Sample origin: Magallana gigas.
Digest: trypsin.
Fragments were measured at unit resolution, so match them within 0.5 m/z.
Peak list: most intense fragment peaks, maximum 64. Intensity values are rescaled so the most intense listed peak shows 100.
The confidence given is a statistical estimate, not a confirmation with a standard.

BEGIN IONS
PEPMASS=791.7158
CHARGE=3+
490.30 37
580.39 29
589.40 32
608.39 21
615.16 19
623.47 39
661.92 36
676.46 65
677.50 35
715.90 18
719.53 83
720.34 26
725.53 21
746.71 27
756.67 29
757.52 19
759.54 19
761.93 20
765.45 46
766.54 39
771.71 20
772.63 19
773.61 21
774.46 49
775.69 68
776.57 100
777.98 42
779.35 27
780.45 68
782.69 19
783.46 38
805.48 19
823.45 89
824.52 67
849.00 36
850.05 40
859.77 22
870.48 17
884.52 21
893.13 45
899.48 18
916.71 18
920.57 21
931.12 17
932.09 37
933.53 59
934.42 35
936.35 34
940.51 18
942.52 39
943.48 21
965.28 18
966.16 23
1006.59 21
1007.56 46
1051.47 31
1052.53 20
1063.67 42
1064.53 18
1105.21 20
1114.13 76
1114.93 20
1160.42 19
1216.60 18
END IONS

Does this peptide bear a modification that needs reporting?
None.

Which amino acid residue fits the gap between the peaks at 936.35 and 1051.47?
Difference 115.12, in line with aspartate (D) (residue mass 115.03).

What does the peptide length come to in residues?
The peptide has 20 residues.

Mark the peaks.
y4 490.30 | b10^2+ 580.39 | y5 589.40 | b11^2+ 661.92 | y6 676.46 | y6 isotope 677.50 | b12^2+ 719.53 | b13^2+ 775.69 | y7-H2O 805.48 | y7 823.45 | b15^2+ 893.13 | y8 936.35 | b16^2+ 942.52 | y9 1051.47 | y9 isotope 1052.53 | b18^2+ 1063.67 | b19-H2O^2+ 1105.21 | b19^2+ 1114.13

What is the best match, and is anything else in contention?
{"DDSQVKEEDIYDIFSVELTK": "firm"}

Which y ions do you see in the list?
y4, y5, y6, y7, y8 and y9.